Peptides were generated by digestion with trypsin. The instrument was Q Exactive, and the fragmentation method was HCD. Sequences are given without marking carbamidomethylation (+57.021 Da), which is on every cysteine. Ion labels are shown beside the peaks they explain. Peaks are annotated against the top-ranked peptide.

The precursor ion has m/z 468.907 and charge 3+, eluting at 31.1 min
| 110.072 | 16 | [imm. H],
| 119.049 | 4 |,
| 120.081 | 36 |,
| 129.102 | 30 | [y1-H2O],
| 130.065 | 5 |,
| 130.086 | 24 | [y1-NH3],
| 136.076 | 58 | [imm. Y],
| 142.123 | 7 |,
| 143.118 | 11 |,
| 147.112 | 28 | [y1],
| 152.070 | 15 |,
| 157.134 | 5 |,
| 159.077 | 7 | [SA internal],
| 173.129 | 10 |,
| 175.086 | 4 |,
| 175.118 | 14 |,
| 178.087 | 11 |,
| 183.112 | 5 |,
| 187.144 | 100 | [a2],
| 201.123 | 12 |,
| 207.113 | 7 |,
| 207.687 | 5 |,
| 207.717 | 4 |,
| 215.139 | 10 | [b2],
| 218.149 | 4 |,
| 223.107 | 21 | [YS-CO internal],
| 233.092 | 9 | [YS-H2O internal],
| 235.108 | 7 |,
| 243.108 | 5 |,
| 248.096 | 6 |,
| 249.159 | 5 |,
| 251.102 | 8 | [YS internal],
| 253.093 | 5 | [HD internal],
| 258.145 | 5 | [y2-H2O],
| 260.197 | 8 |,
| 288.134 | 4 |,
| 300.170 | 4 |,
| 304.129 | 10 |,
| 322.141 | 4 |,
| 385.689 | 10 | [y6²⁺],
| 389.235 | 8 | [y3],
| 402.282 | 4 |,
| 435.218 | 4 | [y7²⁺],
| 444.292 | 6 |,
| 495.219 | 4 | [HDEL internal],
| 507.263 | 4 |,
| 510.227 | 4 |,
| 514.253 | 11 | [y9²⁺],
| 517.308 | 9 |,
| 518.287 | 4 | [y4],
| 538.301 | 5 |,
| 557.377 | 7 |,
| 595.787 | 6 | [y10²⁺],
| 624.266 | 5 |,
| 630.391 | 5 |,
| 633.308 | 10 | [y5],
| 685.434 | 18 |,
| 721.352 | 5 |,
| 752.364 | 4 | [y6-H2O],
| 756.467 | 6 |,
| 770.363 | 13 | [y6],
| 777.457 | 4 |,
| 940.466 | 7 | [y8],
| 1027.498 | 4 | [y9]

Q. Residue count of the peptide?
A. Residue count: 12.

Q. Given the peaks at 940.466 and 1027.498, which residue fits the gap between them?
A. The distance between the peaks is 87.032, which fits the residue mass of serine (S), 87.032.

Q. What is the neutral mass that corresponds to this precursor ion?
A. Neutral mass: 1403.699 Da; formula: (m/z − 1.00728) × 3.

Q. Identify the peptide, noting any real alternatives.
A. TIYSAVHDELEK - 99%

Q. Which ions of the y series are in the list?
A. y1, y3, y4, y5, y6, y7, y8, y9 and y10.

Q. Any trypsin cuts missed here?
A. Missed cleavages: none.

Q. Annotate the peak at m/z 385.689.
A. m/z 385.689 is due to y6²⁺, that is, the last 6 residues (HDELEK), charge 2+.

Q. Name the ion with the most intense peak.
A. m/z 187.144 corresponds to a2, i.e. the first 2 residues (TI), charge 1+, minus CO.